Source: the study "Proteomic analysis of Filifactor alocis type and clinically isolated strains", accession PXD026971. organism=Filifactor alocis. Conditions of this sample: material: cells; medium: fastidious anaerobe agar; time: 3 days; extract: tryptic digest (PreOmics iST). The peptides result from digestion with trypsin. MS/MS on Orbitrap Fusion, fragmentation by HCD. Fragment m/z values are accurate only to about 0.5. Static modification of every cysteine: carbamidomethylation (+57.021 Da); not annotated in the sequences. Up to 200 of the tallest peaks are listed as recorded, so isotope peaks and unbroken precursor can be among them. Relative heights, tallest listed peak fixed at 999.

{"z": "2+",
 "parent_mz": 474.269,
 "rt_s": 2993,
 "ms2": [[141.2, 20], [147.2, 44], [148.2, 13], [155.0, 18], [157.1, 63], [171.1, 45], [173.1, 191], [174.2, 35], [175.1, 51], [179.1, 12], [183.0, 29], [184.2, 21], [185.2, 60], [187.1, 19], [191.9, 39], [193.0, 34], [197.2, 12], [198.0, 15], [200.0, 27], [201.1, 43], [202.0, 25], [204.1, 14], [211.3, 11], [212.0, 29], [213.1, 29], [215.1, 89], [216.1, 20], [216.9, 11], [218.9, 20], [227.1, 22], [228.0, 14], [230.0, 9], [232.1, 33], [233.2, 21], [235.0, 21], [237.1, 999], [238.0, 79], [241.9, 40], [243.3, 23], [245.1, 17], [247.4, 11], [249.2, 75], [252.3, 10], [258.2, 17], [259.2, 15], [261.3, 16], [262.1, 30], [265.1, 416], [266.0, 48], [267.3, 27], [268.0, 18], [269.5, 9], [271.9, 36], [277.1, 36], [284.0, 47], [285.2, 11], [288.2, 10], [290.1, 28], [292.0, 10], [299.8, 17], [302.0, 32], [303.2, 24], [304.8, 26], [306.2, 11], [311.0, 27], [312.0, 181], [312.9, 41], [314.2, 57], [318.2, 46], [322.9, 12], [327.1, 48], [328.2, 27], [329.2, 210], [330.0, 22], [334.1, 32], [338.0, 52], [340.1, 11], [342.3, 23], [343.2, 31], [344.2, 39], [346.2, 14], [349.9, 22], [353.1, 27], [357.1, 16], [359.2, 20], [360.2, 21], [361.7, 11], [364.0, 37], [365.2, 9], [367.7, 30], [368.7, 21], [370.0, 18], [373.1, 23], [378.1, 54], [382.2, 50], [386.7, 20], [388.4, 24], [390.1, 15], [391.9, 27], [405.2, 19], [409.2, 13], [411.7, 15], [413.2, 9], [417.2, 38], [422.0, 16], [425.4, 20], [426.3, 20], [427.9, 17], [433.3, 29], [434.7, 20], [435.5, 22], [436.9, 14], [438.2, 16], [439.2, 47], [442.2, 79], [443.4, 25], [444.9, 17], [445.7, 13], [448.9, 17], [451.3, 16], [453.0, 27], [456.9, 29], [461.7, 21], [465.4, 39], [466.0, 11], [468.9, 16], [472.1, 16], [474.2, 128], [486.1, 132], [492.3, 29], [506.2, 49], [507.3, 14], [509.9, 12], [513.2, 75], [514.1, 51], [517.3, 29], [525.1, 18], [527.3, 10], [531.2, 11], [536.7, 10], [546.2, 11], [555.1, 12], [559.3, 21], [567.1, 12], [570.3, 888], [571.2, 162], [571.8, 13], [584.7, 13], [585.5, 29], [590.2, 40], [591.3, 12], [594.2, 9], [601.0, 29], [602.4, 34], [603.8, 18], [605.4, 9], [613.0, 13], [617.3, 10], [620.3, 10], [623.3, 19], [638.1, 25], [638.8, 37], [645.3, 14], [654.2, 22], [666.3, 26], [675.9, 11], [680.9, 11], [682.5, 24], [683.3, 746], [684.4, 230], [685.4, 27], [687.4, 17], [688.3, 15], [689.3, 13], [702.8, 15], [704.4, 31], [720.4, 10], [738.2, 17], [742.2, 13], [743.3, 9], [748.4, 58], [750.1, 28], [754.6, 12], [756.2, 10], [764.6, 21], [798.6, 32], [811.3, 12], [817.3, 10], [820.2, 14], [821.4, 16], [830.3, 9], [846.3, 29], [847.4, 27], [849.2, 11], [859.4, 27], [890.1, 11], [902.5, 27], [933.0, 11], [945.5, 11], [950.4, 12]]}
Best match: TYIGAIPGR
Confidence: confident, 99%
Mods: none
Monoisotopic mass: 946.5236 Da
Share of listed intensity explained: 48%
Bonds covered: 6 of 8
Order not fixed by the main ion series: T1-Y2, G4-A5
Interpreted peaks: 175.1 y1, 232.1 y2, 329.2 y3, 442.2 y4, 570.3 y6, 683.3 y7, 265.1 b2, 378.1 b3, 506.2 b5, 215.1 y2-NH3, 312.0 y3-NH3, 360.2 b3-H2O, 417.2 b4-H2O, 237.1 a2, 443.4 y4 13C, 507.3 b5 13C, 571.2 y6 13C, 684.4 y7 13C